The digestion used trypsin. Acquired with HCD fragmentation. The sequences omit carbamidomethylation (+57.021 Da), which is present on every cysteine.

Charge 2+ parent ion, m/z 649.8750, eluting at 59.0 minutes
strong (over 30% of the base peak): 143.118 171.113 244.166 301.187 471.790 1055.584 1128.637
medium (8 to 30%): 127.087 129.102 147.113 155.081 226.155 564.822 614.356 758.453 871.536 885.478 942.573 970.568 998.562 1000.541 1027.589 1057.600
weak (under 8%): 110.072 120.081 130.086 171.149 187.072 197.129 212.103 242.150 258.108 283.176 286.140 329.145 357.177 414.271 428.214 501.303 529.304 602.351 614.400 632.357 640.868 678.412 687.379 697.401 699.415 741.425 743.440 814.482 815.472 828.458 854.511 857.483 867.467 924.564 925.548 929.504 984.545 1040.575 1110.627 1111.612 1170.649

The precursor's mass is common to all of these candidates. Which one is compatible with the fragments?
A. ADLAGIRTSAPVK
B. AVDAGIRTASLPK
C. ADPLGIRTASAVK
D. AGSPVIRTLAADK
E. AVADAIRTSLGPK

AVADAIRTSLGPK, listed as E. Matching b and y ions: 11 for A, 11 for B, 3 for C, 2 for D and 23 for E.

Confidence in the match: 99%
Annotation: 127.087 internal GP-CO, 129.102 y1-H2O, 130.086 y1-NH3, 143.118 a2, 147.113 y1, 155.081 internal GP, 171.113 b2, 187.072 internal AD, 226.155 y2-H2O, 242.150 b3, 244.166 y2, 258.108 internal ADA, 283.176 y3-H2O, 286.140 internal VAD, 301.187 y3, 357.177 b4, 414.271 y4, 428.214 b5, 471.790 y9^2+, 501.303 y5, 529.304 y10^2+, 564.822 y11^2+, 602.351 y6, 614.356 y12^2+, 640.868 precursor-H2O^2+, 697.401 b7, 741.425 y7-NH3, 758.453 y7, 854.511 y8-NH3, 857.483 a9, 867.467 b9-H2O, 871.536 y8, 885.478 b9, 924.564 y9-H2O, 925.548 y9-NH3, 942.573 y9, 970.568 a10, 998.562 b10, 1027.589 a11, 1040.575 y10-NH3, 1055.584 b11, 1057.600 y10, 1110.627 y11-H2O, 1111.612 y11-NH3, 1128.637 y11